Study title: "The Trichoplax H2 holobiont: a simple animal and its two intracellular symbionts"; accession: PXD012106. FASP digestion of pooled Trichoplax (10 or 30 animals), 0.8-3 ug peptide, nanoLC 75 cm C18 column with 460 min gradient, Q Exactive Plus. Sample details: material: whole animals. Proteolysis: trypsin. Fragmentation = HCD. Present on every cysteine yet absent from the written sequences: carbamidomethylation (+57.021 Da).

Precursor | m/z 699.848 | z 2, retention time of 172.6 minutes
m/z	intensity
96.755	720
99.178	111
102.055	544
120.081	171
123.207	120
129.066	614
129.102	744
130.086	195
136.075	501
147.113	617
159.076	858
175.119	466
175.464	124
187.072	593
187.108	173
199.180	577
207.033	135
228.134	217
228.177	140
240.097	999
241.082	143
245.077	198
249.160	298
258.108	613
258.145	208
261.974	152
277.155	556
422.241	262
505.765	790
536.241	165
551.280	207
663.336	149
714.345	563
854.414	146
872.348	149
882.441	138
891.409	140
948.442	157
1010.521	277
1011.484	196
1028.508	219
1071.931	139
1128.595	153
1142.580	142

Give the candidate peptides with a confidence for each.
EQLNSIYEFQK
Match confidence: 99%
Other candidates: none found

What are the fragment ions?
[(147.11, "y1"), (422.24, "y3"), (551.28, "y4"), (714.35, "y5"), (1028.51, "y8"), (258.11, "b2"), (129.10, "y1-18"), (130.09, "y1-17"), (258.15, "y2-17"), (1011.48, "y8-17"), (240.10, "b2-18"), (241.08, "b2-17"), (102.06, "a1"), (120.08, "F immonium"), (136.08, "Y immonium")]

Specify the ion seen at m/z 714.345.
The peak at m/z 714.345 is assigned to y5, which represents the last 5 residues (YEFQK), charge 1+.

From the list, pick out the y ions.
y1, y3, y4, y5 and y8.